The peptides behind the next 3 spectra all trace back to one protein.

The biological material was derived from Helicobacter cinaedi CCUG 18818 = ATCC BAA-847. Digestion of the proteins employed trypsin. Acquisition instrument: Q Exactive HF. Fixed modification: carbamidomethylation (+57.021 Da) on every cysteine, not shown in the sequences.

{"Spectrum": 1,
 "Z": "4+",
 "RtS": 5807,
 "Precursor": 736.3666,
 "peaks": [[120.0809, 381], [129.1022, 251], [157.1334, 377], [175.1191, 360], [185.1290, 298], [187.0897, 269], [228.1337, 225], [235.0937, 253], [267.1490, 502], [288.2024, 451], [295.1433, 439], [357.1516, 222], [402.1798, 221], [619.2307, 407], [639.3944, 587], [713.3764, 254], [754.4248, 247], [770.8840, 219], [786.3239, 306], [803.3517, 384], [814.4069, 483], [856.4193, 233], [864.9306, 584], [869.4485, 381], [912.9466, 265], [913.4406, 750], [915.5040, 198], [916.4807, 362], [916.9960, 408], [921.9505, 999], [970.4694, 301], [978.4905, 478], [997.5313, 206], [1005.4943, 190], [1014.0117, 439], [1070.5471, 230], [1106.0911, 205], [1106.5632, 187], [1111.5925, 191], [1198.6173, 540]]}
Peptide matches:
#1 MMNNQIALAINTSDNLSNKDDTHLIR, secure
Explained peaks:
157.1334 IA-28 internal
175.1191 y1
185.1290 IA internal
228.1337 IN internal
235.0937 a2
288.2024 y2
357.1516 NNQ internal
619.2307 b5
639.3944 y5
713.3764 y12^2
754.4248 y6
770.8840 y13^2
786.3239 b7-17
803.3517 b7
814.4069 y14^2
856.4193 y15-17^2
864.9306 y15^2
869.4485 y7
912.9466 y16-18^2
913.4406 y16-17^2
921.9505 y16^2
978.4905 y17^2
997.5313 y8
1005.4943 y18-17^2
1014.0117 y18^2
1070.5471 y19^2
1106.0911 y20^2
1111.5925 y9
1198.6173 y10

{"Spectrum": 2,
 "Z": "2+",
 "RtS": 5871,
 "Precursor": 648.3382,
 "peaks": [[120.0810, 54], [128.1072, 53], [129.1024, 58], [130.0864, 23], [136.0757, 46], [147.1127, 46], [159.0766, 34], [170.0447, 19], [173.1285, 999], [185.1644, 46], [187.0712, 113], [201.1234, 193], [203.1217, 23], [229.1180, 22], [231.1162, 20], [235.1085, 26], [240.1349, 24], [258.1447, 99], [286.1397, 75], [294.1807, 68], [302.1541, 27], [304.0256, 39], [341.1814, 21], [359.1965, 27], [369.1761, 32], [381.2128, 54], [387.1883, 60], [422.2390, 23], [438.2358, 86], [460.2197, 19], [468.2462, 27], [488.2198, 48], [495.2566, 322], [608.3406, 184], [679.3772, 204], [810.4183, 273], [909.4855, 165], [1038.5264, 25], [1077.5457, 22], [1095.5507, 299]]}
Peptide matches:
#1 SIGEVMAIGGSFK, secure
Explained peaks:
120.0810 immonium F
129.1024 y1-18
130.0864 y1-17
147.1127 y1
159.0766 GE-28 internal
173.1285 a2
187.0712 GE internal
201.1234 b2
203.1217 VM-28 internal
229.1180 EV internal
231.1162 VM internal
235.1085 SF internal
240.1349 b3-18
258.1447 b3
286.1397 GEV internal
294.1807 y2
302.1541 VMA internal
369.1761 b4-18
381.2128 y3
387.1883 b4
438.2358 y4
468.2462 b5-18
495.2566 y5
608.3406 y6
679.3772 y7
810.4183 y8
909.4855 y9
1038.5264 y10
1077.5457 y11-18
1095.5507 y11

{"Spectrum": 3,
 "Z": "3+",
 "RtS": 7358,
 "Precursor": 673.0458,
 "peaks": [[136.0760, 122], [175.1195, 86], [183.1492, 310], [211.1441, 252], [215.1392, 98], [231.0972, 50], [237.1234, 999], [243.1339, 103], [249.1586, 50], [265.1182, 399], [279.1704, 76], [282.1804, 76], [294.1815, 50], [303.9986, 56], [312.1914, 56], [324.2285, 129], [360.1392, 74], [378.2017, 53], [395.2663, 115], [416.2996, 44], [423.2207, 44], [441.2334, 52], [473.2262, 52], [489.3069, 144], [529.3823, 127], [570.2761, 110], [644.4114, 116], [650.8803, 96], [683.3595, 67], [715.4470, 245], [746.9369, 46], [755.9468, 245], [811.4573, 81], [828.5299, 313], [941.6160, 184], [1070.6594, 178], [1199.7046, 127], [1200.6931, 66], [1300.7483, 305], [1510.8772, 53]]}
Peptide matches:
#1 TYIEPITEEIIADIIKR, secure
Explained peaks:
136.0760 immonium Y
175.1195 y1
183.1492 PI-28 internal
211.1441 PI internal
215.1392 IT internal
231.0972 TE internal
237.1234 a2
243.1339 IE internal
265.1182 b2
294.1815 PIT-18 internal
312.1914 PIT internal
360.1392 TEE internal
378.2017 b3
416.2996 y3
441.2334 EPIT internal
473.2262 ITEE internal
529.3823 y4
570.2761 PITEE internal
644.4114 y5
650.8803 y11^2
683.3595 PITEEI internal
715.4470 y6
746.9369 y13-18^2
755.9468 y13^2
811.4573 y14-18^2
828.5299 y7
941.6160 y8
1070.6594 y9
1199.7046 y10
1300.7483 y11
1510.8772 y13

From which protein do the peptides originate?
Carbamoyl phosphate synthase large chain (carB, A0AAI8QGU9).

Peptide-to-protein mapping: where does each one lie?
TYIEPITEEIIADIIKR (64-80), SIGEVMAIGGSFK (376-388), MMNNQIALAINTSDNLSNKDDTHLIR (1163-1188).

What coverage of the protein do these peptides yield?
Of 1232 residues, they cover 56 (5%).